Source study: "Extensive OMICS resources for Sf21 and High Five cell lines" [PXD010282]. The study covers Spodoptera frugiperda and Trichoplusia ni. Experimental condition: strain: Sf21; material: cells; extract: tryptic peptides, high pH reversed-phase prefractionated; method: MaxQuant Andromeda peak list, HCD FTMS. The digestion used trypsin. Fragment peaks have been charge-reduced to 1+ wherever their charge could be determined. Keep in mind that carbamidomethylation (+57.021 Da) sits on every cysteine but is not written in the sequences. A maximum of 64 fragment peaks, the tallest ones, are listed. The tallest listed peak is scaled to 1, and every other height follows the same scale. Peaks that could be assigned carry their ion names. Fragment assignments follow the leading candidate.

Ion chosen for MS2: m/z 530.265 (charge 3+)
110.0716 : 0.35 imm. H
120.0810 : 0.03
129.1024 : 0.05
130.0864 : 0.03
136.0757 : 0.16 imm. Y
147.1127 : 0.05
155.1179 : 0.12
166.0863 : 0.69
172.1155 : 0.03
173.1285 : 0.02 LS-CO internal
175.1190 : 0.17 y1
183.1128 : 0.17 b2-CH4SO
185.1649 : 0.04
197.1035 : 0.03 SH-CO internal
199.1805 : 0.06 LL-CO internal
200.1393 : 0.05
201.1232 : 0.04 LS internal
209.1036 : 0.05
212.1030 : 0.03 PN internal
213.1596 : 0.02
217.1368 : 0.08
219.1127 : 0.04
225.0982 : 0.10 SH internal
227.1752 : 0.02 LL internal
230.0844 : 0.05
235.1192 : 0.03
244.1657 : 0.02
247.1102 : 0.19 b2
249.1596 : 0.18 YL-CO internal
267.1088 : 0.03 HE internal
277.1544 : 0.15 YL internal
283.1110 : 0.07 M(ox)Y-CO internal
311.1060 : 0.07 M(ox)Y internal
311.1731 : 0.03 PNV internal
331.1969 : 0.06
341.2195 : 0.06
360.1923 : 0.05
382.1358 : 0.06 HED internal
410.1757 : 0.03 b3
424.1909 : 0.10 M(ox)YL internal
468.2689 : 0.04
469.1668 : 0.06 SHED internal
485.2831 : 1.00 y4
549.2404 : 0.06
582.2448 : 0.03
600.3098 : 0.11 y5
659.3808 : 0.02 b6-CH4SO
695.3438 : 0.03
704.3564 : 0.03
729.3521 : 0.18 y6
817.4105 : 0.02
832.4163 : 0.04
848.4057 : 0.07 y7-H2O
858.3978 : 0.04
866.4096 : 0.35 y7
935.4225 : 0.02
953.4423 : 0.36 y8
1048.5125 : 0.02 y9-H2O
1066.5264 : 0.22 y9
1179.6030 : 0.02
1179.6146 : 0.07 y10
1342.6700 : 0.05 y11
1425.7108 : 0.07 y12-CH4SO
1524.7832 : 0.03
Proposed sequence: VM(ox)YLLSHEDPNVR
Match confidence: 99%
Modifications: oxidation on M2; Elemental formula: C69H109N19O22S; Monoisotopic mass: 1587.7715 Da; Intensity explained: 71%; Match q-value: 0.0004; Measured neutral mass: 1587.773 Da